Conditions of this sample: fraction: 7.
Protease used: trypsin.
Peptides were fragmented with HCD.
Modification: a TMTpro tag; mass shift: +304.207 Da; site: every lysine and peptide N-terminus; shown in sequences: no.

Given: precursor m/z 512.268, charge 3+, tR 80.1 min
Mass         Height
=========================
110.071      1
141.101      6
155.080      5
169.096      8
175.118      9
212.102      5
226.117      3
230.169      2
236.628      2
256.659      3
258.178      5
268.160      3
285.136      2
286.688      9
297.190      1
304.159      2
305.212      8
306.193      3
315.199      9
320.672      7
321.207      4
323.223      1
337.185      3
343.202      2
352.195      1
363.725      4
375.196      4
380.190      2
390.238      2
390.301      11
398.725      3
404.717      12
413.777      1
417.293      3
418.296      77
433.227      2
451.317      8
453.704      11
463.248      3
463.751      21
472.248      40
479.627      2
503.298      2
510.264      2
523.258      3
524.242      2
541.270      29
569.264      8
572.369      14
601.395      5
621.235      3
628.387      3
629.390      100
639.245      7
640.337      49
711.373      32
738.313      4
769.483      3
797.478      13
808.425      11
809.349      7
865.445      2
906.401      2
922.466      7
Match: LPGGPAVS[+79.9663]PAER (99%)
PTMs: phosphorylation on S8; Molecular formula: C58[13C]7H109N16[15N]2O22P; Share of listed intensity explained: 82%; Bond coverage: 10 of 11; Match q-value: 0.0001; Order not fixed by the main ion series: P2-G3
Peak annotations:
- 141.101: int(PA-CO)
- 155.080: int(PG)
- 169.096: int(PA)
- 175.118: y1
- 212.102: int(PGG)
- 226.117: int(GPA)
- 236.628: y4 2+
- 304.159: y2
- 305.212: cleaved tag
- 320.672: y6-H3PO4 2+
- 375.196: y3
- 380.190: int(PGGPA)
- 390.301: a1
- 404.717: y8-H3PO4 2+
- 418.296: b1
- 433.227: y9-H3PO4 2+
- 453.704: y8 2+
- 472.248: y4
- 510.264: y11-H3PO4 2+
- 541.270: y5-H3PO4
- 572.369: b3
- 601.395: a4
- 621.235: y5-H2O
- 629.390: b4
- 639.245: y5
- 640.337: y6-H3PO4
- 711.373: y7-H3PO4
- 738.313: y6
- 769.483: a6
- 797.478: b6
- 808.425: y8-H3PO4
- 809.349: y7
- 865.445: y9-H3PO4
- 906.401: y8
- 922.466: y10-H3PO4